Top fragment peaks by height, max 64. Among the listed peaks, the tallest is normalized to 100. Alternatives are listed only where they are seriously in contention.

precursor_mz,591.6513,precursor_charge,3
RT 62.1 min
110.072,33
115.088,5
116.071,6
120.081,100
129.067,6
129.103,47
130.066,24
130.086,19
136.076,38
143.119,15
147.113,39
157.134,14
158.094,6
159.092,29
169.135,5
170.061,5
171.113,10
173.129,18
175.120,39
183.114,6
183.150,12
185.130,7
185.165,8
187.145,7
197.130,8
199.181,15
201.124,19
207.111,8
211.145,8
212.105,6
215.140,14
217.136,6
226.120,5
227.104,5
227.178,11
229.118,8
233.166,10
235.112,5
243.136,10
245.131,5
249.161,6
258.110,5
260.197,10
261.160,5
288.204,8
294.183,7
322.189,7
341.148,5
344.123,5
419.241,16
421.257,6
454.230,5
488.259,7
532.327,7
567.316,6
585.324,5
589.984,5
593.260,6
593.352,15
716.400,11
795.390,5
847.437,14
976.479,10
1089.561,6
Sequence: ILEQTVLEMNNDLIK [very strong]
Elemental formula: C77H133N19O26S; Error: -3.9 ppm; Share of listed intensity explained: 24%; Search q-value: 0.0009; Measured neutral mass: 1771.932 Da; Order not fixed by the main ion series: E3-T5, N10-D12
Fragment annotation: {"y1-H2O": 129.103, "y1": 147.113, "y1-NH3": 130.086, "a2": 199.181, "y7": 847.437, "b2": 227.178, "y6": 716.400, "y8": 976.479, "y2": 260.197, "y3 2+": 187.145, "b5-H2O": 567.316, "y9": 1089.561, "b5": 585.324}

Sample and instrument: Peptides were produced with trypsin as the protease. Tandem mass spectra were obtained by HCD.